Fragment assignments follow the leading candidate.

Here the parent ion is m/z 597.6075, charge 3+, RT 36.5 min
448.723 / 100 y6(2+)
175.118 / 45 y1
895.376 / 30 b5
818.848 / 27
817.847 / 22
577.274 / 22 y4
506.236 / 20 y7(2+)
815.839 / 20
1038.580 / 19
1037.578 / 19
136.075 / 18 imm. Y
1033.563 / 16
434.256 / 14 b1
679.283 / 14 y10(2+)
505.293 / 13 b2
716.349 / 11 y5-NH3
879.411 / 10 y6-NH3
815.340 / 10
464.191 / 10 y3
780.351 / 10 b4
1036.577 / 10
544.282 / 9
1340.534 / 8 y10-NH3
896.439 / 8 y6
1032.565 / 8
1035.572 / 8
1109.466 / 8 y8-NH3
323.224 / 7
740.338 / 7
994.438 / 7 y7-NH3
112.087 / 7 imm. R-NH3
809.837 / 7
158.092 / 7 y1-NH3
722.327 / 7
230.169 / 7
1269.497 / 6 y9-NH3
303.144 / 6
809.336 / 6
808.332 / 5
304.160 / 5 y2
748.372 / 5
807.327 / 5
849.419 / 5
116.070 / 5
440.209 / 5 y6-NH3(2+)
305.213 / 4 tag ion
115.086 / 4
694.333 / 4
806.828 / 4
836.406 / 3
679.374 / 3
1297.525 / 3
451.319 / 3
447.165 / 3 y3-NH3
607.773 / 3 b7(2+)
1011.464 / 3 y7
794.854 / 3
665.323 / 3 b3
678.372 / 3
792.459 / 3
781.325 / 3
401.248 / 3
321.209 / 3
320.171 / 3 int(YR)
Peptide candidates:
1. [+304.2071]-EAC[+57.0215]DDYRLC[+57.0215]ER - near certain, 99%
Calculated mass: 1789.8048 Da | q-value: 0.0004 | From protein: Matrix Gla protein (MGP, P08493) | Organism: Homo sapiens | Neutral mass: 1789.801 Da

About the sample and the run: The specimen is from Homo sapiens. The sample was digested using trypsin. Measured on Orbitrap Exploris 480 (HCD).